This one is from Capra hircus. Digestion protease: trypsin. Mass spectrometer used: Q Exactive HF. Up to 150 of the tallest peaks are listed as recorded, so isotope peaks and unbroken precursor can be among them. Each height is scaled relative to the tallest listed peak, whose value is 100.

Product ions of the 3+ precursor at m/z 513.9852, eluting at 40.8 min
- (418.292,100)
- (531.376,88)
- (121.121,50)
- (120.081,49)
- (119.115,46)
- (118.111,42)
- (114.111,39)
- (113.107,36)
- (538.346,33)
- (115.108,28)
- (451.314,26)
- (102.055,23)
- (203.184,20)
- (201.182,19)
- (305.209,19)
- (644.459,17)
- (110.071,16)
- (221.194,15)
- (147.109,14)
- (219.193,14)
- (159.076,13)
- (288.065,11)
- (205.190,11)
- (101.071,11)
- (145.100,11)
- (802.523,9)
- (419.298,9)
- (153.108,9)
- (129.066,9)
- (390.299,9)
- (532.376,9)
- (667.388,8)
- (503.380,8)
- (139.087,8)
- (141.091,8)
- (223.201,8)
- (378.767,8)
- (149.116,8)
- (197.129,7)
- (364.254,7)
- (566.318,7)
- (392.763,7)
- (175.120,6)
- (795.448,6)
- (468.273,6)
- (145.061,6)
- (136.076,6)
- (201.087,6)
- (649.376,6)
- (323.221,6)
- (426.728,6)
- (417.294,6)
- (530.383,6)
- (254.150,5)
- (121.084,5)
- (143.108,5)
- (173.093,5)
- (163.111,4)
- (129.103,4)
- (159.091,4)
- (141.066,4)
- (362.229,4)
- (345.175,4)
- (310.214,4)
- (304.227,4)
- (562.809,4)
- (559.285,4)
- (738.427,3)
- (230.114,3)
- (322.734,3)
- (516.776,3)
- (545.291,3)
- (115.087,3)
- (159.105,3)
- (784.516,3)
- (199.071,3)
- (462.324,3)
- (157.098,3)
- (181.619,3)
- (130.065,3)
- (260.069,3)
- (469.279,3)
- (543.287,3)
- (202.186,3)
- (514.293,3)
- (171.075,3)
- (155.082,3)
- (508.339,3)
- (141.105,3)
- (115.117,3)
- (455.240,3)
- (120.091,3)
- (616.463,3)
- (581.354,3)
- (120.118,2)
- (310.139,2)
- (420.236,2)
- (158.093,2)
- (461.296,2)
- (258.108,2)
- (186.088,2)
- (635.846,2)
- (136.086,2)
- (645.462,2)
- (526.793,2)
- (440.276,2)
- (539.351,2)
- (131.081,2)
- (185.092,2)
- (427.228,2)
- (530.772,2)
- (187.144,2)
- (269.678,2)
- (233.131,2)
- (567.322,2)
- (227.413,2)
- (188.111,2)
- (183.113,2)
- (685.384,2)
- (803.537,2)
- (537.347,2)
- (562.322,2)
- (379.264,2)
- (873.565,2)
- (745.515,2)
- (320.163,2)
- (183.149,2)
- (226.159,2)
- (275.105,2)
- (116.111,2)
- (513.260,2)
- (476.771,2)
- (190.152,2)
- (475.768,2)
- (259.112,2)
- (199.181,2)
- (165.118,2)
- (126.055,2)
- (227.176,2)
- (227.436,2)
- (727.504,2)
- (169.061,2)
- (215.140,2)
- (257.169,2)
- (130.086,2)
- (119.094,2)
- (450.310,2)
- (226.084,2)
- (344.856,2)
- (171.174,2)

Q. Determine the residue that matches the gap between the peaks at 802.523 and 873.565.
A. Delta = 71.042; match: alanine (A) (residue mass 71.037).

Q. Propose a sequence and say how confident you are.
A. (itraq8)-LILTGAESK(itraq8) 99%

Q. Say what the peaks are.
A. y1 +K(itraq8) = 451.314; y1^2 = 226.159; y2 +S = 538.346; y2^2 = 269.678; y3 +E = 667.388; y4 +A = 738.427; y5 +G = 795.448; b1 +(itraq8)-L = 418.292; b2 +I = 531.376; b3 +L = 644.459; b4 +T = 745.515; b5 +G = 802.523; b6 +A = 873.565; y3-H2O = 649.376; b4-H2O = 727.504; b5-H2O = 784.516; a1 = 390.299; a2 = 503.380; a3 = 616.463; int(GAE) = 258.108; imm. E = 102.055; intact tag = 305.209; tag reporter = 113.107; tag reporter = 114.111; tag reporter = 115.108; tag reporter = 115.117; tag reporter = 116.111; tag reporter = 118.111; tag reporter = 119.115; tag reporter = 120.118; tag reporter = 121.121; b1 iso1 = 419.298; b2 iso1 = 532.376; y2 iso1 = 539.351; b3 iso1 = 645.462

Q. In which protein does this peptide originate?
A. Anaphase-promoting complex subunit 5 (A0A8C2S8E9), residues 321 to 329 (not unique: other genes encoding it, 3).

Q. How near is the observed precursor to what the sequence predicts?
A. The error is -10.1 ppm, given a calculated m/z of 513.9904.